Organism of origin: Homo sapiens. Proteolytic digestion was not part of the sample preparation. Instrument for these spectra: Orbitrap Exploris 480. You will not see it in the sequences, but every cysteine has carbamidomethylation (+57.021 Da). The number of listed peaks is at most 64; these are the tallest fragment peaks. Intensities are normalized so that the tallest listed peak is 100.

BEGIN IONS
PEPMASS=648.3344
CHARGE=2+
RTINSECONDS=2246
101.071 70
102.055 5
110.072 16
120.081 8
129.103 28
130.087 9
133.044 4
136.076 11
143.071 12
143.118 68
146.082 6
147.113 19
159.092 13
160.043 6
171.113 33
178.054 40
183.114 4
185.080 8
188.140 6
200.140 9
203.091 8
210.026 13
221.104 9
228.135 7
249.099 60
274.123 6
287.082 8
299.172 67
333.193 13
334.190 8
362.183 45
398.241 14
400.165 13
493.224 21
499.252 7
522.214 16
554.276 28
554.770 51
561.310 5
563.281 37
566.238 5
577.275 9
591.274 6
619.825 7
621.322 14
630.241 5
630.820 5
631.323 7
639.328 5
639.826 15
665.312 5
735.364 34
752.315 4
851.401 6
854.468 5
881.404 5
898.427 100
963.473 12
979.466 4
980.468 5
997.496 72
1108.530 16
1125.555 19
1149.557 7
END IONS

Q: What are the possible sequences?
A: GLQVYNKCWK
Confidence: 99%

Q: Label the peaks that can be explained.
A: 101.07 (imm(Q)), 129.10 (y1-H2O), 130.09 (y1-NH3), 133.04 (imm(C(cam))), 136.08 (imm(Y)), 143.12 (a2), 147.11 (y1), 159.09 (imm(W)), 171.11 (b2), 200.14 (internal QV-CO), 228.14 (internal QV), 299.17 (b3), 333.19 (y2), 398.24 (b4), 493.22 (y3), 499.25 (y7^2+), 554.77 (y8-NH3^2+), 561.31 (b5), 563.28 (y8^2+), 566.24 (internal YNKC), 619.83 (y9^2+), 621.32 (y4), 639.33 (p-H2O^2+), 639.83 (p-NH3^2+), 735.36 (y5), 881.40 (y6-NH3), 898.43 (y6), 963.47 (b8), 980.47 (y7-NH3), 997.50 (y7), 1108.53 (y8-NH3), 1125.56 (y8), 1149.56 (b9)

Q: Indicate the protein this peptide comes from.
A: CD59 glycoprotein (CD59, P13987), residues 57 to 66.